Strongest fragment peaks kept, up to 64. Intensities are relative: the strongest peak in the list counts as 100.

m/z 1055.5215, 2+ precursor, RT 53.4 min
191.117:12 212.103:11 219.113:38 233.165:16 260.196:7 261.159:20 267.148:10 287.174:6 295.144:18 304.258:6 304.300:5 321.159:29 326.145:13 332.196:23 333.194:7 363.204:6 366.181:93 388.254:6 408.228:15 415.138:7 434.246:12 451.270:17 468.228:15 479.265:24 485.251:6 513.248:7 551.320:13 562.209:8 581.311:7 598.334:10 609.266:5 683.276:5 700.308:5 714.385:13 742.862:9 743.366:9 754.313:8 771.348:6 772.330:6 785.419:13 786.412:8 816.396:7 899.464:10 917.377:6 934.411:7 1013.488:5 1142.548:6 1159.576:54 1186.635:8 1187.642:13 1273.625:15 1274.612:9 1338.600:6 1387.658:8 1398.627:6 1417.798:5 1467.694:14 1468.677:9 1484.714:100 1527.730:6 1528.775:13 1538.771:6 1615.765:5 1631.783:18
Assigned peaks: 191.117 (a2) | 212.103 (int PN) | 219.113 (b2) | 233.165 (int FL-CO) | 260.196 (y2) | 261.159 (int FL) | 326.145 (int PNN) | 332.196 (int AFL) | 366.181 (b3) | 388.254 (y3) | 408.228 (int FLF) | 451.270 (a4) | 479.265 (b4) | 551.320 (y4) | 609.266 (int PYNAY) | 700.308 (int PNNPYN) | 714.385 (y5) | 742.862 (y12^2) | 743.366 (y12^2 iso1) | 772.330 (int PYNAYY) | 785.419 (y6) | 816.396 (y13^2) | 899.464 (y7) | 1142.548 (y9-NH3) | 1159.576 (y9) | 1273.625 (y10) | 1387.658 (y11) | 1467.694 (y12-NH3) | 1484.714 (y12) | 1631.783 (y13)
Potential peptides:
1. FAFLFPNNPYNAYYQLK | 0.99
Chemical formula: C105H140N22O25
Theoretical neutral mass: 2109.0360 Da
Precursor error: -3.6 ppm
Matched intensity: 67%
Bond coverage: 13 of 16
Protein: Surp module domain-containing protein (TGGT1_246500, S7W9J0)
Protein positions: 72-88
Stretches of unproven order: F1-A2, P9-Y10, L16-K17

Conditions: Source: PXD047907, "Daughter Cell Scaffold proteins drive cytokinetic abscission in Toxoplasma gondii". The sample was prepared from Toxoplasma gondii GT1. The study characterises Daughter Cell Scaffold proteins (DCS1, DCS2, PP2A-B2/DCS3) needed for cytokinetic abscission in Toxoplasma gondii tachyzoites. HA-tagged auxin-degradable strains and the parental Tir1 strain were used in anti-HA co-immunoprecipitations, with input and bound fractions analysed by mass spectrometry to find interacting partners. Enzymatic digestion was performed using trypsin. MS instrument: Q Exactive.